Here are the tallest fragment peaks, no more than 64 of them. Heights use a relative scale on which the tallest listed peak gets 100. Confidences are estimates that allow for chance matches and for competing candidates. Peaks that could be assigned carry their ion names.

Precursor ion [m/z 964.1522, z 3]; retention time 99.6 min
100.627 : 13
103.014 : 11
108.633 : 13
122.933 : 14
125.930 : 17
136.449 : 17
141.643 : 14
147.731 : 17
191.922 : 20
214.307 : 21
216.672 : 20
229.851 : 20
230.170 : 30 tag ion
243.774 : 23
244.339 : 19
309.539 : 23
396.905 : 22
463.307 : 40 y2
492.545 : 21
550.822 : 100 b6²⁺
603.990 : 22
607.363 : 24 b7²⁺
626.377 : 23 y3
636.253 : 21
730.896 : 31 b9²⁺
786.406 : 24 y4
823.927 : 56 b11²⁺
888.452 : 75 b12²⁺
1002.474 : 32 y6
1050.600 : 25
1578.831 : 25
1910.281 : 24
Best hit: [+229.1629]-K[+229.1629]DVSPDLSC[+57.0215]ADELSEC[+57.0215]YSK[+229.1629]
P(correct): 99%
Mods: a TMT 6/10/11-plex tag on the N-terminus, a TMT 6/10/11-plex tag on K1, carbamidomethylation on C9, carbamidomethylation on C16 and a TMT 6/10/11-plex tag on K19; Backbone bonds with an ion: 9 of 18; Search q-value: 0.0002; Neutral mass: 2889.435 Da; Order not shown by the fragments: K1-D6, S8-C9, A10-D11, S14-E15, S18-K19

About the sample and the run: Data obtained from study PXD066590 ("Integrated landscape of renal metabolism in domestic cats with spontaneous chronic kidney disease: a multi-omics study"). This one is from Felis catus. Sample conditions: material: kidney medulla. The digesting enzyme was trypsin. Instrument of acquisition: Orbitrap Fusion Lumos.